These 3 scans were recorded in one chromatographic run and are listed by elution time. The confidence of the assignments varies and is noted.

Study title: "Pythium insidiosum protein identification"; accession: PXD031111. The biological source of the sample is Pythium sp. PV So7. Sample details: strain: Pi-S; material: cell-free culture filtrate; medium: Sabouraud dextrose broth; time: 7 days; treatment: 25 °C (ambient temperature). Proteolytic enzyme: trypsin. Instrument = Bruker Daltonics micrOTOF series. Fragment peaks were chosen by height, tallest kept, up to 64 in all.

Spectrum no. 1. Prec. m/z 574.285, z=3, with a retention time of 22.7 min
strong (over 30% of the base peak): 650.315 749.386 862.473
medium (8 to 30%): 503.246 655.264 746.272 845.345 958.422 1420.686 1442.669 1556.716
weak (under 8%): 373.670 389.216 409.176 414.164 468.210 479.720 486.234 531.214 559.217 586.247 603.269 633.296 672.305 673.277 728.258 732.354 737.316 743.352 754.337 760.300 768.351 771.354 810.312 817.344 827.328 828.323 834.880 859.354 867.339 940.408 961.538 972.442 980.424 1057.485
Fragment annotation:
- 389.216: y3
- 486.234: y4-NH3
- 503.246: y4
- 586.247: b6
- 633.296: y5-NH3
- 650.315: y5
- 732.354: y6-NH3
- 749.386: y6
- 760.300: b7
- 859.354: b8
- 862.473: y7
- 961.538: y8
- 972.442: b9
Ranking: {"ATNPSDC(pam)VLVFNDVR": "40%", "none of these": "60%"}

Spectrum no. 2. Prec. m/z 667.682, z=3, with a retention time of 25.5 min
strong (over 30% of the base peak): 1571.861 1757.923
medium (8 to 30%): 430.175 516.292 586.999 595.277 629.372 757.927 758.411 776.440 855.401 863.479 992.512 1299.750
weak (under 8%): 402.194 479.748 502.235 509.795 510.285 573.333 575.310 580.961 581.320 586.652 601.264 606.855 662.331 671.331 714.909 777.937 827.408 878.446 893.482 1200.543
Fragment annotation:
- 430.175: b4
- 586.652: y15^3
- 606.855: y10^2
- 757.927: y13^2
- 1299.750: y11
- 1571.861: y14
- 1757.923: y15
Ranking: {"N(deam)GAWGSQSADQIIEVIRR": "75%", "none of these": "25%"}

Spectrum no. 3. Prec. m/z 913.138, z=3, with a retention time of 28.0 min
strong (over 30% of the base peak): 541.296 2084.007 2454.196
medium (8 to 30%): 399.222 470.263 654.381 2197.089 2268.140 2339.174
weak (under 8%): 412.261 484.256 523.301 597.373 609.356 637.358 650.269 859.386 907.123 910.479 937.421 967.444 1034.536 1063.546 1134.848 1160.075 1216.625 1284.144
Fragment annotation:
- 399.222: b3
- 470.263: b4
- 541.296: b5
- 650.269: y6
- 654.381: b6
- 859.386: y16^2
- 907.123: p-H2O^3
- 937.421: y18^2
- 967.444: y9
- 1284.144: y25^2
- 2084.007: y20
- 2197.089: y21
- 2268.140: y22
- 2339.174: y23
- 2454.196: y24
Ranking: {"(cam)-LLDAAIPLGVVHGDLNDGLFSASDDR": "40%", "none of these": "60%"}